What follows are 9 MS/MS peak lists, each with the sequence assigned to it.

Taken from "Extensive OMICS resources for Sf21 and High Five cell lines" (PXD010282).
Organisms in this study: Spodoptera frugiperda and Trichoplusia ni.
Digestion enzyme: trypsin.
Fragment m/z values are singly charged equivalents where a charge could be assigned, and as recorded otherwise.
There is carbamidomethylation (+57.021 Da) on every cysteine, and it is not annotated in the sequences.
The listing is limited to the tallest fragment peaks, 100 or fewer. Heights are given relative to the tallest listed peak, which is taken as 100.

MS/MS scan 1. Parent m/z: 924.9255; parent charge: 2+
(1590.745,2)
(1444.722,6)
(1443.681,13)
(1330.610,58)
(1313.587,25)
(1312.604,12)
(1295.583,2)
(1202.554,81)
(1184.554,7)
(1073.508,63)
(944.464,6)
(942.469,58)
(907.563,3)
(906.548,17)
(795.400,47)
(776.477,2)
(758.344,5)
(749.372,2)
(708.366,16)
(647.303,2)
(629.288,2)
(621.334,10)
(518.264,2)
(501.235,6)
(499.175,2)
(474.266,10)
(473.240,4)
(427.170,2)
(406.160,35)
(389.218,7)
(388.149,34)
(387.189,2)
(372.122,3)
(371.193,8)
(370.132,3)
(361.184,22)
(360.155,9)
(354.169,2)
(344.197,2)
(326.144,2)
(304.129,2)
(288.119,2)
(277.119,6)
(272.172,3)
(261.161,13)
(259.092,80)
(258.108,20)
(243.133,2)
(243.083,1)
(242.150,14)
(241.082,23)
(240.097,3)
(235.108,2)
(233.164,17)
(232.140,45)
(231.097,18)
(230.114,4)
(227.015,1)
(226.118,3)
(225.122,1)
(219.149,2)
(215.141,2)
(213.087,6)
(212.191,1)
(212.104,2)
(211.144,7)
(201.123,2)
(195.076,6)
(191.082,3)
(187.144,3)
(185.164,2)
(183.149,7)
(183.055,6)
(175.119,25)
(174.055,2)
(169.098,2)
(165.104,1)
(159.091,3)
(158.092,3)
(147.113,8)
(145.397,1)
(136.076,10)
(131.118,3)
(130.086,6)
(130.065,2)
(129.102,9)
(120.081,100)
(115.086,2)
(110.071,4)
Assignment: EEFLQEMFSSFIEGR
Assignment confidence: almost certain, 99%
Mass error: -1.9 ppm
Peak annotations:
y1 175.12
y2 232.14
y3 361.18
y4 474.27
y5 621.33
y6 708.37
y7 795.40
y8 942.47
y9 1073.51
y10 1202.55
y11 1330.61
y12 1443.68
b2 259.09
b3 406.16
b5 647.30
y1-NH3 158.09
y11-H2O 1312.60
y11-NH3 1313.59
b2-H2O 241.08
b3-H2O 388.15
b4-H2O 501.24
b5-H2O 629.29
a2 231.10
IE-CO internal 215.14
IE-H2O internal 225.12
QE-CO internal 230.11
FL-CO internal 233.16
FS internal 235.11
QE-H2O internal 240.10
LQ internal 242.15
IE internal 243.13
QE internal 258.11
FL internal 261.16
EF internal 277.12
LQE internal 371.19
FLQ internal 389.22
EFLQ internal 518.26
immonium F 120.08

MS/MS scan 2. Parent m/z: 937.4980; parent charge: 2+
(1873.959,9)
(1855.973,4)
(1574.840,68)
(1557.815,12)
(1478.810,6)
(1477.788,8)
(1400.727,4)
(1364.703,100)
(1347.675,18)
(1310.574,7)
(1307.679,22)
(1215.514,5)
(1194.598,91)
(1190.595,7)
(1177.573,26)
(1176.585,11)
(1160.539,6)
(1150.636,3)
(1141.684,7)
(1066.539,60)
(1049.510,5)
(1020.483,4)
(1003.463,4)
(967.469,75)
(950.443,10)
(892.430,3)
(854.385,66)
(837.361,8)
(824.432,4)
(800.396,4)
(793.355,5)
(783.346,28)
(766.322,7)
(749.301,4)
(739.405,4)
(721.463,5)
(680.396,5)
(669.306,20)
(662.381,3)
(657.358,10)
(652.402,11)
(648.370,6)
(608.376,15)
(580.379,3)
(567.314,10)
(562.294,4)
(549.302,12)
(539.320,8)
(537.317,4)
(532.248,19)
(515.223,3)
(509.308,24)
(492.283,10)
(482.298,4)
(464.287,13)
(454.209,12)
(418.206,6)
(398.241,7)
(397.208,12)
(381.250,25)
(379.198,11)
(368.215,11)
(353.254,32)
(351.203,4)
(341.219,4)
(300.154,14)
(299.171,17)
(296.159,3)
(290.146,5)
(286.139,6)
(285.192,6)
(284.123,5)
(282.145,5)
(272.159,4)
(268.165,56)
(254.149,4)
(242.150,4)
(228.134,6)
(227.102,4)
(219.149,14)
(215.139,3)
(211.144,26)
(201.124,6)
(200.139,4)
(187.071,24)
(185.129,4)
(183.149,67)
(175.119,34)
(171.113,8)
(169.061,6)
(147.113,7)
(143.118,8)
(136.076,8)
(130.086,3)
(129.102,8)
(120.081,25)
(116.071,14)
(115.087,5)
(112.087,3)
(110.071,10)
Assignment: EGLPIGIQVIANHNQDR
Assignment confidence: almost certain, 99%
Mass error: +0.4 ppm
Peak annotations:
y1 175.12
y2 290.15
y3 418.21
y4 532.25
y5 669.31
y6 783.35
y7 854.39
y8 967.47
y9 1066.54
y10 1194.60
y11 1307.68
y12 1364.70
y13 1477.79
y14 1574.84
b2 187.07
b3 300.15
b4 397.21
b6 567.31
b7 680.40
y4-NH3 515.22
y6-NH3 766.32
y7-NH3 837.36
y8-NH3 950.44
y9-NH3 1049.51
y10-H2O 1176.59
y10-NH3 1177.57
y12-NH3 1347.68
y14-NH3 1557.82
b2-H2O 169.06
b3-H2O 282.15
b4-H2O 379.20
b5-H2O 492.28
b6-H2O 549.30
b7-H2O 662.38
a3 272.16
a6 539.32
a7 652.40
GL-CO internal 143.12
GL internal 171.11
LP-CO internal 183.15
IA internal 185.13
QV-CO internal 200.14
LP internal 211.14
QV internal 228.13
IQ internal 242.15
GLP internal 268.17
GIQ internal 299.17
IQV internal 341.22
GLPI internal 381.25
GIQV internal 398.24
PIGIQ internal 509.31
PIGIQV internal 608.38
immonium H 110.07
immonium R-NH3 112.09

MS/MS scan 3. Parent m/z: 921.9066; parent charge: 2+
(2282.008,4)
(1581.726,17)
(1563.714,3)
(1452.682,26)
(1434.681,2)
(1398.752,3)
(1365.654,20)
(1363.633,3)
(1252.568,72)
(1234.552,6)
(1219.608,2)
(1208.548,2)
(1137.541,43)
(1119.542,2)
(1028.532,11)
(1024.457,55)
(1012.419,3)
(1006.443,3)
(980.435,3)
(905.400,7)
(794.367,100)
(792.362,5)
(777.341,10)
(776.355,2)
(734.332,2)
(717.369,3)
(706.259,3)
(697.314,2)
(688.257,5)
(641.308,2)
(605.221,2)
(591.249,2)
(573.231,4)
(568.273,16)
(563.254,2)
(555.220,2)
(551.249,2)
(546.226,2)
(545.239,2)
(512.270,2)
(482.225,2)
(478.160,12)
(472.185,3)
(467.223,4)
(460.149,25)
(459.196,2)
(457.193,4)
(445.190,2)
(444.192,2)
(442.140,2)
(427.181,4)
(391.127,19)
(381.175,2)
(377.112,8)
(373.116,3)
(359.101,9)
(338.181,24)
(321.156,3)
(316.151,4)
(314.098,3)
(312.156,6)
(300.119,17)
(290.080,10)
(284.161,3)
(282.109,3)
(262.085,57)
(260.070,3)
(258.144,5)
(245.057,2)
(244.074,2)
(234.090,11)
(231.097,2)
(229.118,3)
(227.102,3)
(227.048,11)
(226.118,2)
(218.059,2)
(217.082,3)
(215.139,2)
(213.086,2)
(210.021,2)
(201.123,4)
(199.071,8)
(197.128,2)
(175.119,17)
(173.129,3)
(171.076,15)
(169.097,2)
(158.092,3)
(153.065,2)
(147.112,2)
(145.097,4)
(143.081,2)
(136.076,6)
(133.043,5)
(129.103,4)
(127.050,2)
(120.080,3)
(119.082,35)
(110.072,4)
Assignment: TCESIDLTEPETEYR
Assignment confidence: almost certain, 99%
Mass error: -0.2 ppm
Peak annotations:
y1 175.12
y2 338.18
y3 467.22
y4 568.27
y5 697.31
y6 794.37
y8 1024.46
y9 1137.54
y10 1252.57
y11 1365.65
y12 1452.68
y13 1581.73
b2 262.09
b3 391.13
b4 478.16
b5 591.25
y1-NH3 158.09
y2-NH3 321.16
y4-NH3 551.25
y6-H2O 776.36
y6-NH3 777.34
y7-H2O 905.40
y8-H2O 1006.44
y10-H2O 1234.55
y12-H2O 1434.68
y13-H2O 1563.71
b2-H2O 244.07
b3-H2O 373.12
b4-H2O 460.15
b5-H2O 573.23
b6-H2O 688.26
a2 234.09
SI-CO internal 173.13
LT-H2O internal 197.13
ES-H2O internal 199.07
SI internal 201.12
TE-H2O internal 213.09
LT internal 215.14
ES internal 217.08
EP internal 227.10
ID internal 229.12
TE internal 231.10
CE internal 290.08
SID internal 316.15
CES-H2O internal 359.10
CES internal 377.11
ESID internal 445.19
TEPE internal 457.19
immonium C(cam) 133.04
immonium Y 136.08

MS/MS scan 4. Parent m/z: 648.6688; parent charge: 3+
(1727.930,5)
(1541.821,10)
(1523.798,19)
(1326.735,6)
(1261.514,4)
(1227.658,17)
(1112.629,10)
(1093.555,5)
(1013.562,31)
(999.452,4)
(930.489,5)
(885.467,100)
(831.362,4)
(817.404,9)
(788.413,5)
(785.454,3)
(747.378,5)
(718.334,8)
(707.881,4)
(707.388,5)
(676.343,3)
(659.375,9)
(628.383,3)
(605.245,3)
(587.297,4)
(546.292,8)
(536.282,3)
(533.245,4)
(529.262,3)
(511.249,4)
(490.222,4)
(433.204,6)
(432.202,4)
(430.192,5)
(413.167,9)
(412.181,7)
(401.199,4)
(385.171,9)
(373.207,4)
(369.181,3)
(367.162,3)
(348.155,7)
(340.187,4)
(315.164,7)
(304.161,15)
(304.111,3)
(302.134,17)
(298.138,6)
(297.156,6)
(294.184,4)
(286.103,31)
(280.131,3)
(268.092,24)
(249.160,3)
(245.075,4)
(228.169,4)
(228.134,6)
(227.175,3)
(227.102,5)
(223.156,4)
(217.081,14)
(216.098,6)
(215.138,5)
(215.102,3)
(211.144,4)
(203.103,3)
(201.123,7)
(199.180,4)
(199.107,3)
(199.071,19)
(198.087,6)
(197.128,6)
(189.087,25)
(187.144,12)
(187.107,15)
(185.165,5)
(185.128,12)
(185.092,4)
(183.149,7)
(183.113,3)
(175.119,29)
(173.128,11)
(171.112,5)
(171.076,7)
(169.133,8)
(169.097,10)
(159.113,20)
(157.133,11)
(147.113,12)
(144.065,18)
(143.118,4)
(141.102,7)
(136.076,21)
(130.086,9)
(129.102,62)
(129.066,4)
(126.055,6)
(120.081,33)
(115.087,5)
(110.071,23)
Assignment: DTSVQSVDVKPEILEER
Assignment confidence: almost certain, 99%
Mass error: -0.1 ppm
Peak annotations:
y1 175.12
y2 304.16
y3 433.20
y4 546.29
y5 659.38
y6 788.41
y7 885.47
y8 1013.56
y9 1112.63
y10 1227.66
y11 1326.74
y12^2+ 707.39
y13 1541.82
y15 1727.93
b2 217.08
b3 304.11
y4-NH3 529.26
y13-H2O 1523.80
b2-H2O 199.07
b3-H2O 286.10
b4-H2O 385.17
a2 189.09
SVQ-H2O internal 297.16
SVD internal 302.13
SVQ internal 315.16
PEI internal 340.19
QSVD internal 430.19

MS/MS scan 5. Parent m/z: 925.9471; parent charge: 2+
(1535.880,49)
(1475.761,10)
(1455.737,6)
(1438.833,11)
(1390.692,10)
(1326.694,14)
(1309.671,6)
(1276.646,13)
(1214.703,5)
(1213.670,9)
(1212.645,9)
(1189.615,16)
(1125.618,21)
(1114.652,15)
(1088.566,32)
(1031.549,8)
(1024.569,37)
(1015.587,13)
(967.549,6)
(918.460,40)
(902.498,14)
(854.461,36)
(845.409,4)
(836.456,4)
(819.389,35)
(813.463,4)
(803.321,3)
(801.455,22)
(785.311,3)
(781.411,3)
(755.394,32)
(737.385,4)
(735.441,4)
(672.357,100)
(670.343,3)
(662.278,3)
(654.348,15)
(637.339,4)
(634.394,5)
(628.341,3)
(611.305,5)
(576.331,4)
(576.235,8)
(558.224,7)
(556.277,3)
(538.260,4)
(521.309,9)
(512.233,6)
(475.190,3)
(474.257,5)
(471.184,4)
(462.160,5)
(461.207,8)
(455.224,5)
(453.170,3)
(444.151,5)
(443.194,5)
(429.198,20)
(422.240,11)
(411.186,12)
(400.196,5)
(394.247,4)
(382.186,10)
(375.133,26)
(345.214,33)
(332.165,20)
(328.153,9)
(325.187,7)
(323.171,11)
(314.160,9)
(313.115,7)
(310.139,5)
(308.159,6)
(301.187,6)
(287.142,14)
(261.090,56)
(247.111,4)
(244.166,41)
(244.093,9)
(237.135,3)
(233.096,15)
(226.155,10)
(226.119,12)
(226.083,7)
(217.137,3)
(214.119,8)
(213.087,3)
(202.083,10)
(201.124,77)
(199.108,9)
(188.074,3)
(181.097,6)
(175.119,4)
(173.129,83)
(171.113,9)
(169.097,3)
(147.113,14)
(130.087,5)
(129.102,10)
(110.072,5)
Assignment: SIMENSTGIVM(+15.99)PTETPK
Assignment confidence: almost certain, 99%
Mass error: -0.3 ppm
Peak annotations:
y1 147.11
y2 244.17
y3 345.21
y4 474.26
y6 672.36
y7 819.39
y8 918.46
y9 1031.55
y10 1088.57
y11 1189.62
y12 1276.65
y13 1390.69
b2 201.12
b3 332.17
b4 461.21
b6 662.28
y1-H2O 129.10
y1-NH3 130.09
y2-H2O 226.16
y6-H2O 654.35
y7-CH4SO 755.39
y8-CH4SO 854.46
y9-CH4SO 967.55
y10-CH4SO 1024.57
y11-CH4SO 1125.62
y12-CH4SO 1212.65
y13-CH4SO 1326.69
y14-CH4SO 1455.74
b4-H2O 443.19
b5-NH3 558.22
b8-NH3 803.32
a2 173.13
GI internal 171.11
PT-H2O internal 181.10
PT internal 199.11
NS internal 202.08
EN-H2O internal 226.08
ME-CO internal 233.10
EN internal 244.09
VM(+15.99) internal 247.11
ME internal 261.09
PTE-H2O internal 310.14
PTE internal 328.15
MEN internal 375.13
PTET internal 429.20
M(+15.99)PTE internal 475.19

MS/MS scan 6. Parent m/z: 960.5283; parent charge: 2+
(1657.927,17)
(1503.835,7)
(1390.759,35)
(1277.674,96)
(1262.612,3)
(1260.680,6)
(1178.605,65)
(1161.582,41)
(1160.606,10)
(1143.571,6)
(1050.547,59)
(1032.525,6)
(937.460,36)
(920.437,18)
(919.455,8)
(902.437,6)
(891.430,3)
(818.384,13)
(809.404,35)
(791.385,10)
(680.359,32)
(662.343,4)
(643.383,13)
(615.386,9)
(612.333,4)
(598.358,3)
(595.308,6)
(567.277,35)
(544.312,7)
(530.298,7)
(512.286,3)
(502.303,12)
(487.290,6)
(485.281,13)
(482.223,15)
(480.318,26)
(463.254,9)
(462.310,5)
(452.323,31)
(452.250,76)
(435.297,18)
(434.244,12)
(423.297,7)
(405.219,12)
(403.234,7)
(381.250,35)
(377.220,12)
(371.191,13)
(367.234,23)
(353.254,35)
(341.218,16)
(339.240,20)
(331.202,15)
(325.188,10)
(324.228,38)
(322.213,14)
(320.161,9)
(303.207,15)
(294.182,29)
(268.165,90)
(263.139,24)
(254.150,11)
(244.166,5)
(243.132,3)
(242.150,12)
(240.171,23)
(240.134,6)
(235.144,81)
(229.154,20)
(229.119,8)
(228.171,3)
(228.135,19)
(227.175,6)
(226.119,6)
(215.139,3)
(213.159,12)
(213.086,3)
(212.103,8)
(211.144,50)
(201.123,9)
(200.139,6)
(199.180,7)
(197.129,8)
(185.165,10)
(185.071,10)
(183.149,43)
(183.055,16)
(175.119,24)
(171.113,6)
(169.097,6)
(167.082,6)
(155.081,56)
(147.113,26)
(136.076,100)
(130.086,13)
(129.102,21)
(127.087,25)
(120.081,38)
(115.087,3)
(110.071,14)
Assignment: YVGPLLVQLQELDGTFK
Assignment confidence: almost certain, 99%
Mass error: +0.8 ppm
Peak annotations:
y1 147.11
y2 294.18
y4 452.25
y5 567.28
y6 680.36
y7 809.40
y8 937.46
y9 1050.55
y10 1178.61
y11 1277.67
y12 1390.76
y13 1503.84
y15 1657.93
b2 263.14
b3 320.16
b5 530.30
b6 643.38
y1-H2O 129.10
y1-NH3 130.09
y3-H2O 377.22
y4-H2O 434.24
y8-H2O 919.46
y8-NH3 920.44
y10-NH3 1161.58
b5-H2O 512.29
a2 235.14
a5 502.30
a6 615.39
GP-CO internal 127.09
GP internal 155.08
PL-CO internal 183.15
LV-CO internal 185.17
LL-CO internal 199.18
VQ-CO internal 200.14
LD-CO internal 201.12
PL internal 211.14
LV internal 213.16
EL-CO internal 215.14
LL internal 227.18
VQ internal 228.14
LD internal 229.12
QL internal 242.15
EL internal 243.13
VGP internal 254.15
GPL internal 268.17
PLL internal 324.23
LVQ internal 341.22
VGPL internal 367.23
LQE internal 371.19
GPLL internal 381.25
PLLV internal 423.30
immonium F 120.08
immonium Y 136.08

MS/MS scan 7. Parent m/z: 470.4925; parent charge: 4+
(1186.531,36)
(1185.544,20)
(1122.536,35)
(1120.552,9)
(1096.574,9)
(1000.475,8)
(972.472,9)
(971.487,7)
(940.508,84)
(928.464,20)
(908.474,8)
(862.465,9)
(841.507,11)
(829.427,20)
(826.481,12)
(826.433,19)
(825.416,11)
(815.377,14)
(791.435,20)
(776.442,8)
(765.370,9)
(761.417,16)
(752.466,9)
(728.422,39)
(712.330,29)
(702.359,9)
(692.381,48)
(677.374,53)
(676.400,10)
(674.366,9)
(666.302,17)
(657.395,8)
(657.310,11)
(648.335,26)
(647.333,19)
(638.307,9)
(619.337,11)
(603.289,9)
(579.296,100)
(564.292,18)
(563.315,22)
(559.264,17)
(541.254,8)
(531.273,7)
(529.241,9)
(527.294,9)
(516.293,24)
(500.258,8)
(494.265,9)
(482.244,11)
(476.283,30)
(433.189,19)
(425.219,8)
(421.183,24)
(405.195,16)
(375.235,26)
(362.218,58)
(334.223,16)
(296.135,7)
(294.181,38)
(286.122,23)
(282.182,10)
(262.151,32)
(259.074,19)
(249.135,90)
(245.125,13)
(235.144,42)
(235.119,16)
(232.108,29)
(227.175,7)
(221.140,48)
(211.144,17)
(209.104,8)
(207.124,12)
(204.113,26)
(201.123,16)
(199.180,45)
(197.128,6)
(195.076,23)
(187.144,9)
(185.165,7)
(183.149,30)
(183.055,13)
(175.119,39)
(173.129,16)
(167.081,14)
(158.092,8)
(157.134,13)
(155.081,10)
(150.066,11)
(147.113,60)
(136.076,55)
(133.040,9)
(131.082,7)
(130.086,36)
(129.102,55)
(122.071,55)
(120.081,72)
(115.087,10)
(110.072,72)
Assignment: QM(+15.99)LSAHVPHADLSTLSR
Assignment confidence: almost certain, 99%
Mass error: -0.5 ppm
Peak annotations:
y1 175.12
y2 262.15
y3 375.24
y4 476.28
y5 563.32
y6 676.40
y8 862.47
y10 1096.57
y1-NH3 158.09
y2-NH3 245.13
b2-NH3 259.07
b5-H2O 529.24
b6-H2O 666.30
b7-H2O 765.37
b9-NH3 1000.48
b11-H2O 1185.54
b11-NH3 1186.53
immonium H 110.07

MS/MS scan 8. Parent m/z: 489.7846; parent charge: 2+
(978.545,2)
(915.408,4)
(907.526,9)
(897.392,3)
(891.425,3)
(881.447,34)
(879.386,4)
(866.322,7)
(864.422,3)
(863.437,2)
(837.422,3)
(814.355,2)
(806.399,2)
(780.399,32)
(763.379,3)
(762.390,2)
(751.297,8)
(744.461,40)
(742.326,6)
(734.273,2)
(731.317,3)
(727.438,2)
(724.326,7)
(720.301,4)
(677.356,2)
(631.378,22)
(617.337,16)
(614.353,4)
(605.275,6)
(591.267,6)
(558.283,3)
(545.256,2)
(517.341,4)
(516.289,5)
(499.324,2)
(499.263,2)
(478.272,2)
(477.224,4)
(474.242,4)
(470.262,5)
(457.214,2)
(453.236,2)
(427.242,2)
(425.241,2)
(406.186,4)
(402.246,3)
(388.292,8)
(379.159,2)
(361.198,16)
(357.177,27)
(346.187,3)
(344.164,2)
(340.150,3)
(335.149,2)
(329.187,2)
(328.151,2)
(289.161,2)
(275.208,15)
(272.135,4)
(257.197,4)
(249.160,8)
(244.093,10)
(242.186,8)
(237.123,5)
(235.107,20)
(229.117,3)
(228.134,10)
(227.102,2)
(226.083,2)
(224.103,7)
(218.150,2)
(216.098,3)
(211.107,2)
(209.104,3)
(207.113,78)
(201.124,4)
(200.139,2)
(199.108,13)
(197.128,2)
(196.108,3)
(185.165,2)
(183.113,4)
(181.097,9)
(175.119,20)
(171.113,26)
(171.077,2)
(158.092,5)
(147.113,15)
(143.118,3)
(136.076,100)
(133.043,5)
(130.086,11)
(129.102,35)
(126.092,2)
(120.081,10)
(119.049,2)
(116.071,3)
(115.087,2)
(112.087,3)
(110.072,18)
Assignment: AYLNELKK
Assignment confidence: almost certain, 99%
Mass error: +0.1 ppm
Protein's organism: Spodoptera frugiperda
Peak annotations:
y1 147.11
y2 275.21
y3 388.29
y5 631.38
y6 744.46
y7 907.53
b2 235.11
y1-H2O 129.10
y1-NH3 130.09
y2-H2O 257.20
y4-H2O 499.32
y5-NH3 614.35
y6-NH3 727.44
a2 207.11
LNE internal 357.18
LNEL internal 470.26
immonium Y 136.08

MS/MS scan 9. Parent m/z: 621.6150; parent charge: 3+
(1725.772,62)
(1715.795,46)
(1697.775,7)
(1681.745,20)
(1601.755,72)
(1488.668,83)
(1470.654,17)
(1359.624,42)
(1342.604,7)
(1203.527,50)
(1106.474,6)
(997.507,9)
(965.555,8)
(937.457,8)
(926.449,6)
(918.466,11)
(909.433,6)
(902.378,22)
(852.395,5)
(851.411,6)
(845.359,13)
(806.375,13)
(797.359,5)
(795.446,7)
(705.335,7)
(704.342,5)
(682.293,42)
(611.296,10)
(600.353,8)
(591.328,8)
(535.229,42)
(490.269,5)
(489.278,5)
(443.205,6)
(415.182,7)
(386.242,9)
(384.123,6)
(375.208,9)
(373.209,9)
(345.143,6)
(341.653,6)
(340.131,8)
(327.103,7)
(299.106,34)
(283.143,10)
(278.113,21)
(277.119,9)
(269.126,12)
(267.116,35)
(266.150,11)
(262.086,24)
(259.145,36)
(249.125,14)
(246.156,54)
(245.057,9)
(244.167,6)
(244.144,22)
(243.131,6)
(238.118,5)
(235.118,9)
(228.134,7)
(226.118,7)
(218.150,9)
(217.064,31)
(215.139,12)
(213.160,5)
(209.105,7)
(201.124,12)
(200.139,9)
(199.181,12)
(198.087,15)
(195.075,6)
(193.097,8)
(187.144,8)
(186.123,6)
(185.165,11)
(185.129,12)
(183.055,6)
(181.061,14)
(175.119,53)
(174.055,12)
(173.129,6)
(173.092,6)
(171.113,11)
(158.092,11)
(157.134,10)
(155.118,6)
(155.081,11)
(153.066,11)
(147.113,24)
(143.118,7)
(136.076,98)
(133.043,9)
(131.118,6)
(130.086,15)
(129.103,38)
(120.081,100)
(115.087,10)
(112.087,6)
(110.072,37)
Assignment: M(+15.99)NIERPGFGYFCEAR
Assignment confidence: almost certain, 99%
Mass error: -0.4 ppm
Protein's organism: Spodoptera frugiperda
Peak annotations:
y1 175.12
y2 246.16
y4 535.23
y5 682.29
y5^2+ 341.65
y6 845.36
y7 902.38
y9 1106.47
y10 1203.53
y11 1359.62
y13 1601.76
y14 1715.80
b2 262.09
y1-NH3 158.09
y11-NH3 1342.60
y14-H2O 1697.78
b2-CH4SO 198.09
b2-NH3 245.06
b7-NH3 797.36
PG internal 155.08
NI-CO internal 200.14
NI internal 228.13
immonium R-NH3 112.09
immonium F 120.08
immonium C(cam) 133.04
immonium Y 136.08